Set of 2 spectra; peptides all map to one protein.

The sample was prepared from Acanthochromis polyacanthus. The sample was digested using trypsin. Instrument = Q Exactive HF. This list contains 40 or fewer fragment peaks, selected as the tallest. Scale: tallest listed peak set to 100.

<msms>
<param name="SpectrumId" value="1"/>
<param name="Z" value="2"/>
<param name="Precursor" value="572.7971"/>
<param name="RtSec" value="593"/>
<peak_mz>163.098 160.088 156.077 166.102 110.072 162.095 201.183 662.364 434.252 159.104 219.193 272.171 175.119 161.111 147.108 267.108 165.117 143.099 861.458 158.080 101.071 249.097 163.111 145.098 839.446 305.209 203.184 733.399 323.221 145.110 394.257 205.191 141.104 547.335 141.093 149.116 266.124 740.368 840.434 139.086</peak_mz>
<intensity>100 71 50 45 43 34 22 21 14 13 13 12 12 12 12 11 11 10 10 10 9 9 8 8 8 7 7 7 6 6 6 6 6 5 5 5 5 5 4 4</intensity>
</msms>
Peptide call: (+304.21)-ELDAQQH (prob. 99%)
Identified fragments: 101.07 [immonium Q], 110.07 [immonium H], 156.08 [y1], 266.12 [y2-H2O], 267.11 [y2-NH3], 305.21 [whole tag], 434.25 [b1], 547.34 [b2], 662.36 [b3], 733.40 [b4], 861.46 [b5]

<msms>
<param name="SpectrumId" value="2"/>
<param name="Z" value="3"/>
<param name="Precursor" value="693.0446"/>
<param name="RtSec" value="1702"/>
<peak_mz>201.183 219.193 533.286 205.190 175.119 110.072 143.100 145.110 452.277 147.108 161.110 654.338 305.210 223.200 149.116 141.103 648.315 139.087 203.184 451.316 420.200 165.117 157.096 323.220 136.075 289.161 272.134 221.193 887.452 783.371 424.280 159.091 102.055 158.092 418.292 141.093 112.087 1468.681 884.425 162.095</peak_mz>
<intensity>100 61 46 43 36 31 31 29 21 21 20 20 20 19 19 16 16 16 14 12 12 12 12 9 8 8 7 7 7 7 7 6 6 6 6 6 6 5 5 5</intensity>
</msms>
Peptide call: (+304.21)-FSDETLK(+304.21)DIMNR (prob. 99%)
Identified fragments: 102.06 [immonium E], 112.09 [immonium R-NH3], 158.09 [y1-NH3], 175.12 [y1], 272.13 [y2-NH3], 289.16 [y2], 305.21 [whole tag], 420.20 [y3], 424.28 [a1], 452.28 [b1], 533.29 [y4], 648.32 [y5], 654.34 [b3], 783.37 [b4], 884.43 [b5]

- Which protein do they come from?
  hexokinase (A0A3Q1FQF1).

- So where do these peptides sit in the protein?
  FSDETLKDIMNR (31-42), ELDAQQH (913-919).

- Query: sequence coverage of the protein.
  Residue count: 19 covered of 919 total (2%).